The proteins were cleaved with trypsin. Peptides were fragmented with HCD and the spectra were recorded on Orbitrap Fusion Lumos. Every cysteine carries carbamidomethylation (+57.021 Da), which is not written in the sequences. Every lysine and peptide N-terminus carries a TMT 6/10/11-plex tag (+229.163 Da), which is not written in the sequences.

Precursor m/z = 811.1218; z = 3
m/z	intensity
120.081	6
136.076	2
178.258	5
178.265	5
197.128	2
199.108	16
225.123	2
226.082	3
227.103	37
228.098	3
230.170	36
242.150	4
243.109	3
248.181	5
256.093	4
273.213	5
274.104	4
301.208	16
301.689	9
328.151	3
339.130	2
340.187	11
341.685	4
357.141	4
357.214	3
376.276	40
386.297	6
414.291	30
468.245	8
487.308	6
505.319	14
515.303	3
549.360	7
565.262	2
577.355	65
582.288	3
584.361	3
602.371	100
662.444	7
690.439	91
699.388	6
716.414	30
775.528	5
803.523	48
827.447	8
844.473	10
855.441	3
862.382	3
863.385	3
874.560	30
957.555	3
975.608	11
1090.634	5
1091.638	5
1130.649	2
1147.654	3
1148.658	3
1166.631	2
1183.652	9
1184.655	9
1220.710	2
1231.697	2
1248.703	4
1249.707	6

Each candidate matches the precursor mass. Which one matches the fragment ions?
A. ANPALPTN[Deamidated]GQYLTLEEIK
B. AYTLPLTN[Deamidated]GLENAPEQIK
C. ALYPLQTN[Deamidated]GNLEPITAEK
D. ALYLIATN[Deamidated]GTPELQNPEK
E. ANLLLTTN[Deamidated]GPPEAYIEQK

D: ALYLIATN[Deamidated]GTPELQNPEK.

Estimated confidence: near certain, 99%
Explained peaks: y3 = 602.371 | b4 = 690.439 | b3 = 577.355 | b5 = 803.523 | y1 = 376.276 | int(PE) = 227.103 | tag ion = 230.170 | b6 = 874.560 | y4 = 716.414 | b2 = 414.291 | b1 = 301.208 | int(TP) = 199.108 | y2 = 505.319 | int(PEL) = 340.187 | b7 = 975.608 | y5 = 844.473 | y8 M+1 = 1184.655 | y8 = 1183.652 | y3^2+ = 301.689 | int(PELQ) = 468.245 | y5-NH3 = 827.447 | a3 = 549.360 | a4 = 662.444 | y4-NH3 = 699.388 | y2-H2O = 487.308 | b10 M+1 = 1249.707 | a2 = 386.297 | b8 M+1 = 1091.638 | b8 = 1090.634 | a1 = 273.213 | a5 = 775.528 | int(LQ) = 242.150 | b10 = 1248.703 | int(TN[Deamidated]G-H2O) = 256.093 | int(TN[Deamidated]G) = 274.104 | y6 = 957.555 | y3-H2O = 584.361 | int(QN) = 243.109 | b9 M+1 = 1148.658 | int(PELQN) = 582.288 | int(TPE) = 328.151 | b9 = 1147.654 | y8-NH3 = 1166.631 | Y immonium = 136.076 | a10 = 1220.710